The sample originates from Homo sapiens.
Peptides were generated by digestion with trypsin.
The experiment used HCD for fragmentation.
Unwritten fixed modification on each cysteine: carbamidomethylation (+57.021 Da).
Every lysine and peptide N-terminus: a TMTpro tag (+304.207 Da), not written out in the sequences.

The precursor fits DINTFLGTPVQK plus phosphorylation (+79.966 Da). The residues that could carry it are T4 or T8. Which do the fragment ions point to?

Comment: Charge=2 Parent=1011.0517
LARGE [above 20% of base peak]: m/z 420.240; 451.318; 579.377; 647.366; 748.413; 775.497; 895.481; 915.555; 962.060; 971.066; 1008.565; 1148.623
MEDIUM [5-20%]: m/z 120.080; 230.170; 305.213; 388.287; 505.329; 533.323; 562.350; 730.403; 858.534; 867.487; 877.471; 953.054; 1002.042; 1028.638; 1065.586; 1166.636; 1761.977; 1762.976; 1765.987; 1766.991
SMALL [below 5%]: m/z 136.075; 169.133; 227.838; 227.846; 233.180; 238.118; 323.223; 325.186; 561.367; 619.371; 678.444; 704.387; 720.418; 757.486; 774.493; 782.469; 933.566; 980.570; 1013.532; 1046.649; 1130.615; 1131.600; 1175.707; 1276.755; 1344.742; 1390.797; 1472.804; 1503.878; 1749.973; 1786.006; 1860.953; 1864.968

The peptide is DINTFLGT[+79.9663]PVQK, with the modification on T8. b4 at 748.413, b5 at 895.481 and b6 at 1008.565 will fit T8 but will not fit T4.

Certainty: 0.99
Peaks accounted for: 120.080 imm F, 305.213 tag ion, 325.186 int. PVQ, 420.240 b1, 451.318 y1, 505.329 a2, 533.323 b2, 561.367 y2-18, 562.350 y2-17, 579.377 y2, 619.371 a3, 647.366 b3, 678.444 y3, 720.418 a4, 730.403 b4-18, 748.413 b4, 757.486 y4-18, 775.497 y4, 858.534 y5-98, 867.487 a5, 877.471 b5-18, 895.481 b5, 915.555 y6-98, 962.060 parent-98^2, 980.570 a6, 1002.042 parent-18^2, 1008.565 b6, 1013.532 y6, 1028.638 y7-98, 1065.586 b7, 1148.623 b8-98, 1175.707 y8-98, 1276.755 y9-98, 1344.742 b10-98, 1390.797 y10-98, 1472.804 b11-98, 1503.878 y11-98